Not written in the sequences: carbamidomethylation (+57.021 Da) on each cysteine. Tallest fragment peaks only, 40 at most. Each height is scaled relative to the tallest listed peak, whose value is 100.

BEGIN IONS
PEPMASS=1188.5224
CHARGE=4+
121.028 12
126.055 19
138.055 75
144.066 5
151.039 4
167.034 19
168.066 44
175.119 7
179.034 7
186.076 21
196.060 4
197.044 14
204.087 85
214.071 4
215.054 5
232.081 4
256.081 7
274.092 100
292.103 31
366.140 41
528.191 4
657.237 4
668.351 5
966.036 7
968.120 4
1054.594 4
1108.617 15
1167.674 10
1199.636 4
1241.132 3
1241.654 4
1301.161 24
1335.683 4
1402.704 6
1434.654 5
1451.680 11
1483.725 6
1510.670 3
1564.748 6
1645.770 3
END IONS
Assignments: no ion series assigned
Best match: none found
Neutral mass: 4750.060 Da

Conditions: The sample comes from Homo sapiens. Sample conditions: material: integrin adhesion complexes from keratinocytes; time: 72 h culture; extract: DTBP-crosslinked integrin adhesion complex isolation, in-gel trypsin digestion. The protease used was trypsin. Data acquired on Q Exactive HF.